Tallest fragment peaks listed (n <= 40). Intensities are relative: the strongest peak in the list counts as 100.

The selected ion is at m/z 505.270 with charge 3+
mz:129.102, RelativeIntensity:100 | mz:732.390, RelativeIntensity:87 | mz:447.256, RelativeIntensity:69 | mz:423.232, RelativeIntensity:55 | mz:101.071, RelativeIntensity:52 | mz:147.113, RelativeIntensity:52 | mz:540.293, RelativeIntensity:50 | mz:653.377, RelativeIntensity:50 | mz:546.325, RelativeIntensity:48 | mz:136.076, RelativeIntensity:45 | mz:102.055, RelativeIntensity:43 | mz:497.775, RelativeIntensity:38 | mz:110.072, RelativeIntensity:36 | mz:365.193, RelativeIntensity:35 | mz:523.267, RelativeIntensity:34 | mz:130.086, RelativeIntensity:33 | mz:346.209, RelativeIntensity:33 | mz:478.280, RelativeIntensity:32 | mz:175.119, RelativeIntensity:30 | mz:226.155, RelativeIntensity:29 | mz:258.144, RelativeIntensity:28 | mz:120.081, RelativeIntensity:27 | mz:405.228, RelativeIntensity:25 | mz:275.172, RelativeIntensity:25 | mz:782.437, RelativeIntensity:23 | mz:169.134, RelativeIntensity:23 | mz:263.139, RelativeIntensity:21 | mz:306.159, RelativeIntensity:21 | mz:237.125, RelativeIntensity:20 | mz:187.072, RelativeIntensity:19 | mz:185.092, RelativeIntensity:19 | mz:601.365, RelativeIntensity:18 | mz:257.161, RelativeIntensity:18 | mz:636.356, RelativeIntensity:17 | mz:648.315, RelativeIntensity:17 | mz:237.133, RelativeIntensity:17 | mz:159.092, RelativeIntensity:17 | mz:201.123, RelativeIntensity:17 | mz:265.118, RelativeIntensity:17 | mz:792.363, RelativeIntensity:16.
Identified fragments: imm. Q = 101.071, imm. E = 102.055, y1-H2O = 129.102, y1-NH3 = 130.086, y1 = 147.113, imm. W = 159.092, Q(+0.98)G internal = 187.072, VT internal = 201.123, b2 = 226.155, y2-H2O = 257.161, y2-NH3 = 258.144, y2 = 275.172, y3 = 346.209, y4 = 447.256, b4-NH3 = 523.267, b4 = 540.293, y5 = 546.325, b5-NH3 = 636.356, b5 = 653.377, y7 = 732.390
Peptide matches:
1) KPWQLQ(+0.98)GEVTAQK [90%]
2) KPWQLQGEVTAQK selected as M+1 [10%]
Intensity explained: 61%
Bond coverage: 9 of 12
Source protein: U3 small nucleolar ribonucleoprotein protein MPP10 (MPHOSPH10, O00566)
Location: 382-394
Residues whose order the peaks leave open: K1-P2, W3-Q4, G7-E8

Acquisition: Biological source: Homo sapiens. Conditions of this sample: strain: MCF7; material: cell line. The digesting enzyme was trypsin. Method used for fragmentation: HCD.